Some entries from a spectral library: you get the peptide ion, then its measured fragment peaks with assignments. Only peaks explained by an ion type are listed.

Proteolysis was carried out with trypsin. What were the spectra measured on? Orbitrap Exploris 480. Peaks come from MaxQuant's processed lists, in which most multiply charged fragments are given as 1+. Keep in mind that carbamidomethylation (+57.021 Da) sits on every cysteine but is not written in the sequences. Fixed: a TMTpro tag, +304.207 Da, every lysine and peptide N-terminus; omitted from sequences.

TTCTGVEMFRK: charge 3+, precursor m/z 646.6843
MZ 120.080 INT 0.21 Imm-F
MZ 305.214 INT 0.57 cleaved tag
MZ 406.261 INT 0.26 b1
MZ 451.319 INT 0.44 y1
MZ 507.310 INT 0.13 b2
MZ 590.393 INT 0.23 y2-NH3
MZ 667.340 INT 0.20 b3
MZ 737.461 INT 0.17 y3-NH3
MZ 807.398 INT 0.19 b5-H2O
MZ 825.409 INT 0.55 b5
MZ 885.528 INT 0.33 y4
MZ 924.479 INT 0.23 b6
MZ 997.543 INT 0.14 y5-NH3
MZ 1014.571 INT 0.20 y5
MZ 1053.521 INT 0.32 b7
MZ 1170.663 INT 0.29 y7
MZ 1271.710 INT 0.29 y8
MZ 1532.785 INT 0.21 y10
MZ 1938.040 INT 1.00 parent
Probability: 0.99

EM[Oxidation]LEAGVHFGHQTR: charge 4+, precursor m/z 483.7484
MZ 110.071 INT 1.00 Imm-H
MZ 120.080 INT 0.11 Imm-F
MZ 175.119 INT 0.11 y1
MZ 195.087 INT 0.05 int. GH
MZ 305.214 INT 0.25 cleaved tag
MZ 404.224 INT 0.06 y3
MZ 406.262 INT 0.05 a1
MZ 434.256 INT 0.73 b1
MZ 441.719 INT 0.09 y7^2+
MZ 517.293 INT 0.32 b2-CH4SO
MZ 541.283 INT 0.10 y4
MZ 581.290 INT 0.24 b2
MZ 598.303 INT 0.43 y5
MZ 745.371 INT 0.54 y6
MZ 882.430 INT 0.18 y7
Probability: 0.99